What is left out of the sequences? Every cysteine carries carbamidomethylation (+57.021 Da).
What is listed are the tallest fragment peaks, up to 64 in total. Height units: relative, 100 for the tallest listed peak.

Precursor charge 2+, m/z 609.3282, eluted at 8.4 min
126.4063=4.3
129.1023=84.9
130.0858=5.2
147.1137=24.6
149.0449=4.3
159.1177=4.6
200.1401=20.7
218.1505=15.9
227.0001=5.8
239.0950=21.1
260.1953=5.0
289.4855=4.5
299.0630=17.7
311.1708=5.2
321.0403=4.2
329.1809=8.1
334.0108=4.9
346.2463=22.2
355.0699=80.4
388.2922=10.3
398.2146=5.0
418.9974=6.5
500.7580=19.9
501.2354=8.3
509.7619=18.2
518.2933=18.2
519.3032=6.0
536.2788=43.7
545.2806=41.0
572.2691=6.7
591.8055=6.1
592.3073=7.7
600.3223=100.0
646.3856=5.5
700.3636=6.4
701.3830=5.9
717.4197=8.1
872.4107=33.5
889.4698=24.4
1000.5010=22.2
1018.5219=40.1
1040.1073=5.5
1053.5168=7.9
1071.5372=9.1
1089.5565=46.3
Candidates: {"KAEGDAKGDKAK": "99%"}
PTMs: none | Theoretical neutral mass: 1216.6412 Da | Mass error: +0.6 ppm | Backbone bonds with an ion: 9 of 11 | Protein: Non-histone chromosomal protein HMG-17 (HMGN2, P05204) | Taxon: Homo sapiens | Residues whose order the peaks leave open: G4-D5, G8-D9
Peak identities: 147.1137 -> y1, 218.1505 -> y2, 346.2463 -> y3, 518.2933 -> y5, 646.3856 -> y6, 717.4197 -> y7, 889.4698 -> y9, 1018.5219 -> y10, 509.7619 -> y10^2+, 1089.5565 -> y11, 545.2806 -> y11^2+, 200.1401 -> b2, 329.1809 -> b3, 501.2354 -> b5, 572.2691 -> b6, 700.3636 -> b7, 872.4107 -> b9, 1000.5010 -> b10, 500.7580 -> b10^2+, 1071.5372 -> b11, 536.2788 -> b11^2+, 129.1023 -> y1-H2O, 130.0858 -> y1-NH3, 311.1708 -> b3-H2O, 600.3223 -> prec-H2O^2+

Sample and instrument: Derived from Homo sapiens. Conditions of this sample: strain: HCC1937; material: cells; extract: HLA class I bound peptides (immunoprecipitation); method: Q Exactive. Dissociation method: HCD.